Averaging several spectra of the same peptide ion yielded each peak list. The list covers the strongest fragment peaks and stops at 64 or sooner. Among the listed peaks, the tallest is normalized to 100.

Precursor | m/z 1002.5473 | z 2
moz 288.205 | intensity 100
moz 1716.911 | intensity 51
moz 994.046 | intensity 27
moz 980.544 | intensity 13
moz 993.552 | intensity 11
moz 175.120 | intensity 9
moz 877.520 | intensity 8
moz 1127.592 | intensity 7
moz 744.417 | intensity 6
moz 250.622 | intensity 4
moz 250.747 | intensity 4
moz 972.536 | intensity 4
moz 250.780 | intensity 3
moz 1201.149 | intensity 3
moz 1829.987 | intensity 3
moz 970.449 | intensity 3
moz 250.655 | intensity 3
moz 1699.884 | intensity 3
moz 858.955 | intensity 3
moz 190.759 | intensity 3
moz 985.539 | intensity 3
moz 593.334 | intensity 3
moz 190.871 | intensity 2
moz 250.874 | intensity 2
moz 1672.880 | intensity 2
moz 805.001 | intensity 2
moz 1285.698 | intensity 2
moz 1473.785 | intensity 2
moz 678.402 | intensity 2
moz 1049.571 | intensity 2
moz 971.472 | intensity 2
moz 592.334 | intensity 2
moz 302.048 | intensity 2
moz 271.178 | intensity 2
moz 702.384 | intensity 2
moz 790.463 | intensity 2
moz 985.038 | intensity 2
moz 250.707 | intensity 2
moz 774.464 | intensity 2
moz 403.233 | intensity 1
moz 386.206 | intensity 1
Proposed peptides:
1) KGNTISTPRGDVVYLDLR (90%)
Modifications: none; Calculated monoisotopic mass: 2003.0800 Da; Explained intensity: 76%; Order not fixed by the main ion series: K1-T7, P8-R9, G10-D11, V12-L15
Assignments: 175.120 (y1), 271.178 (y2-NH3), 288.205 (y2), 386.206 (y3-NH3), 403.233 (y3), 702.384 (b7), 858.955 (b16²⁺), 877.520 (y7), 993.552 (precursor-H2O²⁺), 994.046 (precursor-NH3²⁺), 1049.571 (y9), 1127.592 (b11), 1285.698 (y11-NH3), 1473.785 (y13-NH3), 1699.884 (b16-NH3), 1716.911 (b16), 1829.987 (b17)

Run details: Material from Escherichia coli was analysed. The spectra were recorded with HCD fragmentation.